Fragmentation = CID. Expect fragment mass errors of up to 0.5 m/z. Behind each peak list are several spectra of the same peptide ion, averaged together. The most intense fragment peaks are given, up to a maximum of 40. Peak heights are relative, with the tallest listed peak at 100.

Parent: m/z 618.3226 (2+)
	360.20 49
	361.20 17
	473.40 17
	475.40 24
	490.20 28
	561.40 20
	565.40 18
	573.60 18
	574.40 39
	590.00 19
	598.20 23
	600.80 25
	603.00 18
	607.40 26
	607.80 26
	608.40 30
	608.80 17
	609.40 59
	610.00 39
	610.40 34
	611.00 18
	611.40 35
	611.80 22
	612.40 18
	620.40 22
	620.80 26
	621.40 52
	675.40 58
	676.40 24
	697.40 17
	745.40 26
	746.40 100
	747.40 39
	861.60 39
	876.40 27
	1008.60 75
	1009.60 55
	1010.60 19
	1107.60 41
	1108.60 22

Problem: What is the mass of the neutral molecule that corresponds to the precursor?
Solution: The neutral mass is 1234.631 Da, from (m/z − 1.00728) × 2.

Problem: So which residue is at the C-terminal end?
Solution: R, that is, arginine.

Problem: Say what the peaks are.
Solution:
mz,ion
360.20,y3
475.40,y4
574.40,y5
675.40,y6
746.40,y7
861.60,y8
1008.60,y9
1107.60,y10
490.20,b4
561.40,b5
876.40,b8
473.40,b4-NH3
609.40,precursor-H2O++
361.20,y3 iso1
676.40,y6 iso1
747.40,y7 iso1
1009.60,y9 iso1
1108.60,y10 iso1

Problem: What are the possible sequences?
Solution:
- KVFDATVDNAR (prob. 0.99)

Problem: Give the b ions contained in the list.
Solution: b4, b5 and b8.

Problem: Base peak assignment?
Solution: The signal at m/z 746.40 corresponds to y7, namely the last 7 residues (ATVDNAR), charge 1+.

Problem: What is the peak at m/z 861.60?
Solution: m/z 861.60, ion y8, the last 8 residues (DATVDNAR), charge 1+.